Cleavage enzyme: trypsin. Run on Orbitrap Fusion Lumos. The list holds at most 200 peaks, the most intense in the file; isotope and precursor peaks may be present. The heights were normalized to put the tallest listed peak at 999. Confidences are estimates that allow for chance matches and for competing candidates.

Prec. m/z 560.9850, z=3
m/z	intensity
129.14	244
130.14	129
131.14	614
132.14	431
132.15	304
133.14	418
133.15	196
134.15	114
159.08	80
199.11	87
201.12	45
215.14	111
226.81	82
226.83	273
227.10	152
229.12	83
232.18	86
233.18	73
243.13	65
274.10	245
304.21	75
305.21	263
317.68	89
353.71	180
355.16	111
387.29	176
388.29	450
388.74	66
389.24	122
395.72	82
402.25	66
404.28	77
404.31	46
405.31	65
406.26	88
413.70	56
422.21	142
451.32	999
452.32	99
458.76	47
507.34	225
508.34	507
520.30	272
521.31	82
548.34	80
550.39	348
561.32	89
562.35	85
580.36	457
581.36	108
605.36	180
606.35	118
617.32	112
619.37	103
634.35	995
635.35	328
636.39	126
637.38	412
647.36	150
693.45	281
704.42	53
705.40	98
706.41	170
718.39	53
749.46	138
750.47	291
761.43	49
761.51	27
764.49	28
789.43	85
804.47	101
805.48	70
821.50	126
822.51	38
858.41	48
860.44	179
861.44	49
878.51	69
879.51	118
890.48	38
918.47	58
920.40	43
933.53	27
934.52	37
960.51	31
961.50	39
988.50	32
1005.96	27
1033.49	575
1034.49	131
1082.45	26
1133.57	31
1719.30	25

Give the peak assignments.
451.32 y1+ +K(tmtpro) | 580.36 y2+ +E | 693.45 y3+ +L | 821.50 y4+ +Q | 406.26 b1+ +(tmtpro)-T | 520.30 b2+ +N | 634.35 b3+ +N | 860.44 b5+ +PE | 988.50 b6+ +Q | 562.35 y2-H2O+ | 804.47 y4-NH3+ | 402.25 y4-H2O++ | 617.32 b3-NH3+ | 960.51 a6+ | 355.16 internal-PEQ | 305.21 whole tag | 129.14 tag reporter | 130.14 tag reporter | 131.14 tag reporter | 132.14 tag reporter | 132.15 tag reporter | 133.14 tag reporter | 133.15 tag reporter | 134.15 tag reporter | 452.32 y1+ iso1 | 521.31 b2+ iso1 | 581.36 y2+ iso1 | 635.35 b3+ iso1 | 805.48 y4-NH3+ iso1 | 822.51 y4+ iso1 | 861.44 b5+ iso1

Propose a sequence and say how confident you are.
(tmtpro)-TNNPEQLEK(tmtpro)
Chance of being right: 0.99